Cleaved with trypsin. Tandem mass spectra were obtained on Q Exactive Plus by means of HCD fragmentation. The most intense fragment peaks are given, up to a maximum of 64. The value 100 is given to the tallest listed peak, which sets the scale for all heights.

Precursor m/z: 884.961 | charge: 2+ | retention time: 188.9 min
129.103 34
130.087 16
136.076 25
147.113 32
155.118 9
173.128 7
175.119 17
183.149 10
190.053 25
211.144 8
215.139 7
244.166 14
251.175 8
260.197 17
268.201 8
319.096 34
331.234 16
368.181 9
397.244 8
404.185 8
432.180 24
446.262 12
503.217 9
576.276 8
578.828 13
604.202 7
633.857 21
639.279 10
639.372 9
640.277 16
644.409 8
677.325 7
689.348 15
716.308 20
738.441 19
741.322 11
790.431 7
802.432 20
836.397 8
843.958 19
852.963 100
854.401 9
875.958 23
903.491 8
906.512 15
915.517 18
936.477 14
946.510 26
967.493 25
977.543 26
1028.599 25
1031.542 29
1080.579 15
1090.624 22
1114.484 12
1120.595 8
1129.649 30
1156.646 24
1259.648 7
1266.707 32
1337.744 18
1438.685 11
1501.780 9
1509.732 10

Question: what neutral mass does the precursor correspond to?
1767.907 Da [(m/z − 1.00728) × 2].

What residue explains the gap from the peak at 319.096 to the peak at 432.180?
Taking the difference yields 113.084, in agreement with leucine or isoleucine (L/I), residue mass 113.084.

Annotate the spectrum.
852.96: parent-CH4SO++, 319.10: b2+, 129.10: y1-H2O+, 147.11: y1+, 1266.71: y11+, 1129.65: y10+, 190.05: b1+, 967.49: b8+, 1028.60: y9+, 432.18: b3+, 875.96: parent-H2O++, 633.86: y11++, 802.43: y7+, 915.52: y8+, 1337.74: y12+, 260.20: y2+, 130.09: y1-NH3+, 640.28: b5+, 331.23: y3+, 689.35: y6+, 1080.58: b9+, 446.26: y4+, 741.32: b6+, 1438.69: b12+, 1509.73: b13+, 854.40: b7+, 503.22: b4+, 368.18: b3-CH4SO+, 404.19: a3+, 576.28: b5-CH4SO+, 903.49: b8-CH4SO+, 836.40: b7-H2O+, 215.14: internal TL, 790.43: y14++, 677.33: b6-CH4SO+

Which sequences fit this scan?
(ac)-M(ox)ELAHTLILNEDALK
P(correct): 99%

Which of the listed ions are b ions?
b1, b2, b3, b4, b5, b6, b7, b8, b9, b12 and b13.